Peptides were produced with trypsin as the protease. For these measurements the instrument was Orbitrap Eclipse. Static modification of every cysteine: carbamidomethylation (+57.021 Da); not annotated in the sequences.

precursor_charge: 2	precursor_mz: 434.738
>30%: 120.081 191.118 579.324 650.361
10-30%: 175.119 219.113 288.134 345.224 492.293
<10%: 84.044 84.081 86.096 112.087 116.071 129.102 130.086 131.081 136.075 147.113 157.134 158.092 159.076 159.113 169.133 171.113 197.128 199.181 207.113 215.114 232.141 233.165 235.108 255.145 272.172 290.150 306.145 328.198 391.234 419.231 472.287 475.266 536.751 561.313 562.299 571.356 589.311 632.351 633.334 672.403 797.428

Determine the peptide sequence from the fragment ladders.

The precursor at m/z 434.738, charge 2+, has a neutral mass of 867.461 Da.

Series: y; read from: C-terminus; start: water plus a proton (19.018):
y1 175.119: +156.101 = R
y2 232.141: +57.022 = G
y3 345.224: +113.083 = L/I
y4 492.293: +147.069 = F
y5 579.324: +87.031 = S
y6 650.361: +71.037 = A
y7 797.428: +147.067 = F
MH+ exceeds the last y ion by 71.04, corresponding to A

Stepping through the b ions from the N-terminus, beginning from a proton (1.007):
b2 219.113: +218.106 = a mass that would fit A + F
b3 290.150: +71.037 = A

This spectrum was matched to AFASFLGR, which has a computed mass of 867.460 Da. The masses do not tell L from I, so that choice is not read from the ladders.

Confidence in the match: confident
Fragment annotation: 650.361 = y(6)+, 120.081 = immonium F, 191.118 = a(2)+, 579.324 = y(5)+, 219.113 = b(2)+, 492.293 = y(4)+, 175.119 = y(1)+, 345.224 = y(3)+, 288.134 = internal FAS-H2O, 86.096 = immonium L/I, 632.351 = y(6)-H2O+, 232.141 = y(2)+, 328.198 = y(3)-NH3+, 207.113 = internal SF-CO, 215.114 = y(2)-NH3+, 797.428 = y(7)+, 306.145 = internal FAS, 158.092 = y(1)-NH3+, 290.150 = b(3)+, 235.108 = internal SF, 633.334 = y(6)-NH3+, 475.266 = y(4)-NH3+, 561.313 = y(5)-H2O+, 159.076 = internal AS, 131.081 = internal AS-CO, 171.113 = internal LG, 112.087 = immonium R-NH3, 562.299 = y(5)-NH3+, 419.231 = internal ASFL